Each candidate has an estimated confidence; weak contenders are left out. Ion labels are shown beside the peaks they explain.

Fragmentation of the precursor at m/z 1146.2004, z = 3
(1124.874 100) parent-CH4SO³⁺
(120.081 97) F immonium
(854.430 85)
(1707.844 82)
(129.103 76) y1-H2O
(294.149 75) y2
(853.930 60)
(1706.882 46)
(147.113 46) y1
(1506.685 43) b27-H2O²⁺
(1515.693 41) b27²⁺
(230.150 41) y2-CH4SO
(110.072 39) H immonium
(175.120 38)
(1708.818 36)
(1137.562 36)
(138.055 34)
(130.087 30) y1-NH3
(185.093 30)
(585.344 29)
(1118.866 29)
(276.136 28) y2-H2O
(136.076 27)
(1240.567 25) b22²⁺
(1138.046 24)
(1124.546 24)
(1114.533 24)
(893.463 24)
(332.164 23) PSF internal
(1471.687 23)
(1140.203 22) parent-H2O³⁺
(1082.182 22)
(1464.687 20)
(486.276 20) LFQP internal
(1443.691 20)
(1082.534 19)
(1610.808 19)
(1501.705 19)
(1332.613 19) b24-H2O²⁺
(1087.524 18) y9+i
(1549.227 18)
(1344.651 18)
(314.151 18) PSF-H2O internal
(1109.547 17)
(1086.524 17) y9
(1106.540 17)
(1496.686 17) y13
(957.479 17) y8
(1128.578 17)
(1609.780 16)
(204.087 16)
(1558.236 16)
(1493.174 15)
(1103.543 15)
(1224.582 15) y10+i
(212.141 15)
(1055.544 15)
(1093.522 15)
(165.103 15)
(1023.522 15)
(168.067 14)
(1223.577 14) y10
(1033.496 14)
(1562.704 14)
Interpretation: FRCPEALFQPSFLGMESCGIHETTFNSIM[+15.9949]K
Est. probability: 0.60
Competing matches: none of these, probability 0.40

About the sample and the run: Taxonomy: Homo sapiens. Sample details: material: integrin adhesion complexes from keratinocytes; time: 72 h culture; extract: DTBP-crosslinked integrin adhesion complex isolation, in-gel trypsin digestion. Proteolysis: trypsin. Spectra were acquired on Q Exactive HF.